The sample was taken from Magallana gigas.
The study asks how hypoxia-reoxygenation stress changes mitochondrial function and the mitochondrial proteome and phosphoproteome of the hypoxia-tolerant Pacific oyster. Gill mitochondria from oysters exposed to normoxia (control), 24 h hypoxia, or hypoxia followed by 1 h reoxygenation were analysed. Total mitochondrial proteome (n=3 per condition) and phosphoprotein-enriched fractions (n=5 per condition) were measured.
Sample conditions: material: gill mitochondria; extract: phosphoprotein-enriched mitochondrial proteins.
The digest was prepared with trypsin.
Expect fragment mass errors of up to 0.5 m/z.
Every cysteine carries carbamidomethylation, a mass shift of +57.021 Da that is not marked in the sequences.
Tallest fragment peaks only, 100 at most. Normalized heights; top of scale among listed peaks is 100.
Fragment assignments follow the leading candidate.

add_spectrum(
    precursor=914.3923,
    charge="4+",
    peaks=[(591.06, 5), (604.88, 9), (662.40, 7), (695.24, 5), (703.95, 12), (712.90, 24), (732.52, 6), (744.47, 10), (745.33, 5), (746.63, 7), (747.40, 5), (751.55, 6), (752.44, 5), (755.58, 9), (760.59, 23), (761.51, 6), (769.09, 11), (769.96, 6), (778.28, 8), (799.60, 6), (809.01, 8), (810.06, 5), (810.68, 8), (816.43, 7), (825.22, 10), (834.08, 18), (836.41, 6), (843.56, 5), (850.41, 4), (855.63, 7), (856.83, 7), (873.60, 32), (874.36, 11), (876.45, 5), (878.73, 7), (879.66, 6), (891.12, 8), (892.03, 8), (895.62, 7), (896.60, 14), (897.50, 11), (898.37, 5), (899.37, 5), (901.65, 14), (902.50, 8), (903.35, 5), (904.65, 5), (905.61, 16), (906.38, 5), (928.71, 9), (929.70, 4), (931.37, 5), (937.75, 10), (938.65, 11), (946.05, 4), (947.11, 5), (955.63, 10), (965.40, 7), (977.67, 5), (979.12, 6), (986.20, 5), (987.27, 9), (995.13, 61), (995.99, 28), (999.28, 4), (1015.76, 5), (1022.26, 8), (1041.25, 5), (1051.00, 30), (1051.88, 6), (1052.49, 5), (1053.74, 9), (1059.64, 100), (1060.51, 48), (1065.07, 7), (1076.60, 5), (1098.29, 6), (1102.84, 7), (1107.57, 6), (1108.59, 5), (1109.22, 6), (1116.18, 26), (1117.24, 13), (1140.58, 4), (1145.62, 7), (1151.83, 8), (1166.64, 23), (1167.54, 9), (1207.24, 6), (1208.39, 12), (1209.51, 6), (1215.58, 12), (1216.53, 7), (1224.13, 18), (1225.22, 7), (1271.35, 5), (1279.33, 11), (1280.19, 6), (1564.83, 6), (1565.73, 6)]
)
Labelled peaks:
mz,ion
809.01,y12²⁺
873.60,y13²⁺ +E
937.75,y14²⁺ +E
995.13,y15²⁺ +N
1059.64,y16²⁺ +E
1116.18,y17²⁺ +L
744.47,y17³⁺
1166.64,y18²⁺ +T
778.28,y18³⁺
1224.13,y19²⁺ +D
836.41,b7
965.40,b8 +E
1022.26,b9 +G
1208.39,b10 +W
604.88,b10²⁺
712.90,b12²⁺ +DT
834.08,b14²⁺ +LE
955.63,b16²⁺ +NE
1209.51,b10 M+1
Interpretation: SDEFNKDEGWDTLENEEQYTEEELKEYER
Conf.: confident, 99%
Not ruled out: none close
Matched intensity: 37%; Cleavages seen: 11 of 28; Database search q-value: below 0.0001; Observed mass: 3653.540 Da; Stretches of unproven order: S1-D7, Q18-R29